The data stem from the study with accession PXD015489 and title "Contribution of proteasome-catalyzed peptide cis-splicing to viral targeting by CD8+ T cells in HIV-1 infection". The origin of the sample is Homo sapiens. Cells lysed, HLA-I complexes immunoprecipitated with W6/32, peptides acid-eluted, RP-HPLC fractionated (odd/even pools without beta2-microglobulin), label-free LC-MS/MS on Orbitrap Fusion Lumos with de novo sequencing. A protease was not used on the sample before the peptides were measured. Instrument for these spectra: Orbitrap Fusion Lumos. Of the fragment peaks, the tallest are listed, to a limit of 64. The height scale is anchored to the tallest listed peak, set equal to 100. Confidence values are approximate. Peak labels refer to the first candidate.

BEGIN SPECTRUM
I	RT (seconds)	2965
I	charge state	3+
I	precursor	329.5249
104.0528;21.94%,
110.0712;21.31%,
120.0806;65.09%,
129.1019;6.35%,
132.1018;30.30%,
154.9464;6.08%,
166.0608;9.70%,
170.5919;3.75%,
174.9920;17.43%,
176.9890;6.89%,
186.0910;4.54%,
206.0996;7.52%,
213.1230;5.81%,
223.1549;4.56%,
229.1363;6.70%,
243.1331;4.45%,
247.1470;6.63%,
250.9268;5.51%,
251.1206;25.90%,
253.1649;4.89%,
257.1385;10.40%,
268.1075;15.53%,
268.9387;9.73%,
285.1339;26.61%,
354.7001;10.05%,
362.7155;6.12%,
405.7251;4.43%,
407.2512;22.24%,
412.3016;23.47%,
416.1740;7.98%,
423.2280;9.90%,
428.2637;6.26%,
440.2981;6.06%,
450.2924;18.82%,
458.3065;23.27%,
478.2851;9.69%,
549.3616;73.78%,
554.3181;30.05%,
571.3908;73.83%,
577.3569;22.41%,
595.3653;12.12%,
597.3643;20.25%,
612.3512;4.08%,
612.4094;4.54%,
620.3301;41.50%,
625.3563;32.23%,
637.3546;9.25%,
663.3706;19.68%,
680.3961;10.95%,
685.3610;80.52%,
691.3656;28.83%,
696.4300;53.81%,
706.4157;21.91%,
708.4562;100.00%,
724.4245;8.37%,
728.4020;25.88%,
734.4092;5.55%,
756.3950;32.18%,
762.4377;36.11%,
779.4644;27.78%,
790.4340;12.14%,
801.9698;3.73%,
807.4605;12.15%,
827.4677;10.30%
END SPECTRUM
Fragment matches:
imm(M)	104.0528
imm(H)	110.0712
imm(F)	120.0806
y1	132.1018
a2	251.1206
internal-HIR	407.2512
b3	416.1740
y7^2	428.2637
y4-H2O	440.2981
y4	458.3065
internal-HIRA	478.2851
internal-FHIR	554.3181
y5	571.3908
b5	685.3610
y6	708.4562
a6	728.4020
b6	756.3950
Ranked matches: {"MFHIRAVI": 0.99}
PTMs: none; Chemical formula: C46H75N13O9S; Monoisotopic mass: 985.5531 Da; Explained intensity: 45%; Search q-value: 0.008; Taxon: Homo sapiens; Observed mass: 985.553 Da